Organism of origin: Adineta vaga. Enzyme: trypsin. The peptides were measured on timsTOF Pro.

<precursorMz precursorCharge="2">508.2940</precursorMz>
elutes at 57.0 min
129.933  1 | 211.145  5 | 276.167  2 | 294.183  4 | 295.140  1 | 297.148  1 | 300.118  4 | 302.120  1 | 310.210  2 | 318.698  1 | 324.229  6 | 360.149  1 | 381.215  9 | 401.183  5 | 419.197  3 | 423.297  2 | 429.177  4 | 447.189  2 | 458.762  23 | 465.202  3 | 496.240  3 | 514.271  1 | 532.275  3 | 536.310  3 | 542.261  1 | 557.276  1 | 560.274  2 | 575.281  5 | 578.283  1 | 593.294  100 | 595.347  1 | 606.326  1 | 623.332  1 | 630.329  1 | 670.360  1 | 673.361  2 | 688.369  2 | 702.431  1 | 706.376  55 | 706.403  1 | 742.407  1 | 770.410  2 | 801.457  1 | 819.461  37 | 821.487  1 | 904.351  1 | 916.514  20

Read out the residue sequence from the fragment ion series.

Neutral mass 1014.573 Da (precursor m/z 508.2940, 2+).

For the y series, read from the C-terminus and start from water plus a proton (19.018):
y2 294.183: +275.165 = a gap consistent with F + K
y3 381.215: +87.032 = S
y4 496.240: +115.025 = D
y5 593.294: +97.054 = P
y6 706.376: +113.082 = L/I
y7 819.461: +113.085 = L/I
y8 916.514: +97.053 = P
The gap from the last y ion to the whole peptide (MH+) is 99.07, which corresponds to V

b series, read from the N-terminus, beginning at a proton (1.007):
b? 310.210: +309.203 = a gap (residues unknown)
b? 423.297: +113.087 = L/I

So far the sequence reads VPLLPDS{275.165}, with masses in place of the unread parts. L = Leu or Ile.

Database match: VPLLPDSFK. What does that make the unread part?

- FK: calculated 275.163, observed 275.165
The whole peptide comes to 1014.575 Da, against 1014.573 measured.

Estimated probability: 0.99
Peak assignments: 294.183 = y2 +FK, 381.215 = y3 +S, 496.240 = y4 +D, 593.294 = y5 +P, 297.148 = y5++, 706.376 = y6 +L, 819.461 = y7 +L, 916.514 = y8 +P, 458.762 = y8++, 310.210 = b3 +VPL, 423.297 = b4 +L, 575.281 = y5-H2O, 688.369 = y6-H2O, 801.457 = y7-H2O, 211.145 = int(PL), 300.118 = int(PDS), 324.229 = int(PLL), 447.189 = int(PDSF), 536.310 = int(PLLPD)